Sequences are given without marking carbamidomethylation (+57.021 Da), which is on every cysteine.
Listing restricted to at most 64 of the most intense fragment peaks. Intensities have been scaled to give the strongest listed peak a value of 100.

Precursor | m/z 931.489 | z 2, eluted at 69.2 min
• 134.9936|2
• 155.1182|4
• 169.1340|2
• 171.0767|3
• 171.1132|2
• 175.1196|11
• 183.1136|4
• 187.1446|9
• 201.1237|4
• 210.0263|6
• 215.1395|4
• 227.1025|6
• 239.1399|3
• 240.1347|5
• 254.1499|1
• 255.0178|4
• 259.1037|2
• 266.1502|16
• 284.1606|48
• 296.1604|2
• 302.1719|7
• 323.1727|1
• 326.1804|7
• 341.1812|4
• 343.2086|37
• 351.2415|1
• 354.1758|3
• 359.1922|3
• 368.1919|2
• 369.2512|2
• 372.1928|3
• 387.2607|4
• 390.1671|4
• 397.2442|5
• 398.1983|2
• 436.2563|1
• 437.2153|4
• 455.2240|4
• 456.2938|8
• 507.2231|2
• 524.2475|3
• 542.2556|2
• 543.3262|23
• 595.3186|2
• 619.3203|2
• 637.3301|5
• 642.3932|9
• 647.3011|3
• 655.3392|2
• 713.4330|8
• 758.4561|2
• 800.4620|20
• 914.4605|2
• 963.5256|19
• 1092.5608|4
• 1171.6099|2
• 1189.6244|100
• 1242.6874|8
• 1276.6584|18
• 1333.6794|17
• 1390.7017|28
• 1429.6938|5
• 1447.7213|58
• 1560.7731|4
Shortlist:
1. LSTLGGGSPEYSAVSLPAR: almost certain, 99%
Modified residues: none; Theoretical neutral mass: 1860.9581 Da; Matched intensity: 81%; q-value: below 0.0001; Protein: Acetyl-coA carboxylase (BN1205_071180, V4YZX5); Taxon: Toxoplasma gondii; Measured neutral mass: 1860.963 Da; Residues whose order the peaks leave open: L1-S2, P17-A18
Ion assignments: 1189.6244 y11, 1447.7213 y15, 284.1606 b3-H2O, 343.2086 y3, 1390.7017 y14, 543.3262 y5, 800.4620 y8, 963.5256 y9, 1276.6584 y12, 1333.6794 y13, 175.1196 y1, 642.3932 y6, 187.1446 TL-CO internal, 713.4330 y7, 456.2938 y4, 326.1804 y3-NH3, 302.1719 b3, 227.1025 PE internal, 397.2442 b4-H2O, 183.1136 b2-H2O, 1092.5608 y10, 201.1237 b2, 390.1671 PEY internal, 215.1395 TL internal, 647.3011 PEYSAV internal, 359.1922 STLG internal, 595.3186 y11^2, 655.3392 b8-H2O, 259.1037 GGGS internal, 1171.6099 y11-H2O, 171.1132 LG internal

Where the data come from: The sample analysed here came from Toxoplasma gondii RH. Tachyzoites grown in HFF with 160 µM biotin for 18 h, lysed in RIPA; streptavidin magnetic bead capture, stringent washes, on-bead trypsin digestion; nanoLC-MS/MS on CSH C18 (2 h gradient), Q Exactive HF. The sample: strain: RH; material: tachyzoites (purified from human foreskin fibroblasts); treatment: biotin 160 µM; time: 18 h; medium: D10 medium on human foreskin fibroblasts; extract: streptavidin pull-down of biotinylated proteins, on-bead trypsin digest. Proteins were proteolysed with trypsin.